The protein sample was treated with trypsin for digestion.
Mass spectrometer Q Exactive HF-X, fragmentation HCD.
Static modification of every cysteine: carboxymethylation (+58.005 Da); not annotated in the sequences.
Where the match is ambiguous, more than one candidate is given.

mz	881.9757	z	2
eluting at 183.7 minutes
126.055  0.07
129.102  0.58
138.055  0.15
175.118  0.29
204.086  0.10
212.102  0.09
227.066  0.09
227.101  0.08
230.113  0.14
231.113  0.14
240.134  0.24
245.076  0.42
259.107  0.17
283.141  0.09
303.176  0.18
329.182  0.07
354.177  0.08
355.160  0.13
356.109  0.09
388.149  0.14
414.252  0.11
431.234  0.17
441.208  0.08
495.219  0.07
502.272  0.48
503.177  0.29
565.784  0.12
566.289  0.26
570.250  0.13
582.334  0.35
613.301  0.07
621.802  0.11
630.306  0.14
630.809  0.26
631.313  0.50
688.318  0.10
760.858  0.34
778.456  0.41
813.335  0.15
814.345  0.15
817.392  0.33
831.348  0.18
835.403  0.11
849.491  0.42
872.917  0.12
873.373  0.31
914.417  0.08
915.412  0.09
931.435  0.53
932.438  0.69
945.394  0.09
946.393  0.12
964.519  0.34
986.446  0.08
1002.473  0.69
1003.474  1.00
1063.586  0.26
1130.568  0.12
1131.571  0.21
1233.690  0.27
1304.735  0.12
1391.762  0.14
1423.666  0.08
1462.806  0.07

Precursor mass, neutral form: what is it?
1761.937 Da. Working: subtract the proton mass 1.00728 from the m/z, then multiply by 2.

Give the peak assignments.
849.49 [y9] | 778.46 [y8] | 582.33 [y6] | 964.52 [y10] | 175.12 [y1] | 1233.69 [y13] | 1063.59 [y11] | 240.13 [APA internal] | 230.11 [b2] | 1391.76 [y15] | 570.25 [b7-NH3] | 355.16 [b4-NH3] | 1304.74 [y14] | 212.10 [b2-H2O] | 283.14 [b3-H2O] | 354.18 [b4-H2O] | 441.21 [b5-H2O] | 329.18 [SAGL internal] | 1462.81 [y16]

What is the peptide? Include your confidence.
QTAASAGLVDAPVPAPAAR
Confidence: 0.99

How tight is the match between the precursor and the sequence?
Referenced to the computed m/z of 881.9759, the error is -0.3 ppm.

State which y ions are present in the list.
y1, y6, y8, y9, y10, y11, y13, y14, y15 and y16.